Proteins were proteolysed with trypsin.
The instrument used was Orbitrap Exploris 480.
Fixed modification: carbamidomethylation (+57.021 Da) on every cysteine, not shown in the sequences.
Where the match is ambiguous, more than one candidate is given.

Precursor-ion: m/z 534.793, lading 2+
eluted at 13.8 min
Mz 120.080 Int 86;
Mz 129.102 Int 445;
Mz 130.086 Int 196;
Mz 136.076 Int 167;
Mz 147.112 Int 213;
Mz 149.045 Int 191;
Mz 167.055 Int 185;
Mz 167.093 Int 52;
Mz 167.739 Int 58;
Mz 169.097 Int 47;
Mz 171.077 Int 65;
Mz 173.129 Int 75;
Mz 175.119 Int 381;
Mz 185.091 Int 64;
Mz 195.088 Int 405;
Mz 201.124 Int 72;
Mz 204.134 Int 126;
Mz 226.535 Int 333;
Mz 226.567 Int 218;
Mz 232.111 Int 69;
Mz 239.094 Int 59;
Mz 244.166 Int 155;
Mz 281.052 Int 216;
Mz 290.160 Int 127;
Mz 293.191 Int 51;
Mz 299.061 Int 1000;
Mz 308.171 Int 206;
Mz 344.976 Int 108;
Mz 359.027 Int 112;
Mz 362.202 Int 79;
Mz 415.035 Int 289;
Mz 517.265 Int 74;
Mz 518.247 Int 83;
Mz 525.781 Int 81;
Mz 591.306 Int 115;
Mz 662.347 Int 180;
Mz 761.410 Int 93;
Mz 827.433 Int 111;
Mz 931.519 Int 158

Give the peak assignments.
  129.102 y1-H2O
  130.086 y1-NH3
  147.112 y1
  167.093 a2
  195.088 b2
  204.134 y2
  290.160 b3-H2O
  308.171 b3
  362.202 y4
  517.265 y6-NH3
  525.781 precursor-H2O^2
  591.306 y7
  662.347 y8
  761.410 y9
  931.519 y11

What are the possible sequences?
- HGLVAGATGTGK	99%

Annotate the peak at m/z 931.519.
What appears at m/z 931.519 is y11, namely the last 11 residues (GLVAGATGTGK), charge 1+.

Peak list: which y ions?
y1, y2, y4, y7, y8, y9 and y11.

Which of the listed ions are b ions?
b2 and b3.